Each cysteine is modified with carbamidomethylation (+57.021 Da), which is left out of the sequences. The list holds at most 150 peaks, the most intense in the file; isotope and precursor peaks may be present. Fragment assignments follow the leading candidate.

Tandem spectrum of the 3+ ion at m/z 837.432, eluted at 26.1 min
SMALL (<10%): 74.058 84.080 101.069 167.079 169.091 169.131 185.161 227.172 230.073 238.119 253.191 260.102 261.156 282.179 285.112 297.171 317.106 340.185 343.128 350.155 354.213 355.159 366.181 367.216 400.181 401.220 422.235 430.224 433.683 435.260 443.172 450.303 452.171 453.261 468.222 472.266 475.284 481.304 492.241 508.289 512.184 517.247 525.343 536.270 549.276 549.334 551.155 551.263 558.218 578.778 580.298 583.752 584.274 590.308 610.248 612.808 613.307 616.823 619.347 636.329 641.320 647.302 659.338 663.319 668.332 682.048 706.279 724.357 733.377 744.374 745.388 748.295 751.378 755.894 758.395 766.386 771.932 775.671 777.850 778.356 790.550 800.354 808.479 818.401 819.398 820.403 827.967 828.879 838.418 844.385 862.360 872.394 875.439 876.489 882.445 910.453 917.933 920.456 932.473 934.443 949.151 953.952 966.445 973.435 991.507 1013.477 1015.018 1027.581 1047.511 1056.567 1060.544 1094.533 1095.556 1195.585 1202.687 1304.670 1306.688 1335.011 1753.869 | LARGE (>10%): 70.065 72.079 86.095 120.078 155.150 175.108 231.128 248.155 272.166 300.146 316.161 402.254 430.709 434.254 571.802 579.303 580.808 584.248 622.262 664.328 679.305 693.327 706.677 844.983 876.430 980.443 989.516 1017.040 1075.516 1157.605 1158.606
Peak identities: 70.065 [imm P], 72.079 [imm V], 74.058 [y1²⁺], 84.080 [imm K-NH3], 86.095 [imm L/I], 101.069 [imm Q], 120.078 [imm F], 231.128 [y2-NH3], 248.155 [y2], 282.179 [internal PAI], 316.161 [internal FPA], 317.106 [internal NDS], 434.254 [y4], 475.284 [internal TLLF], 549.276 [y5], 579.303 [y11²⁺], 663.319 [y6], 744.374 [y7-H2O], 862.360 [b8-NH3], 876.430 [y8], 980.443 [b9], 989.516 [y9], 1060.544 [y10], 1075.516 [b10-H2O], 1157.605 [y11], 1158.606 [y11 isotope], 1304.670 [y12]
Peptide: LYQMQASGTLLFPAINVNDSVTK - 90%
Mods: none | Monoisotopic mass: 2509.2887 Da | Matched intensity: 35% | Bond coverage: 11 of 22 | Precursor neutral mass: 2509.274 Da

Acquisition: Proteolysis was carried out with trypsin. Measurements were performed with 6540 Q-TOF LC/MS as the instrument.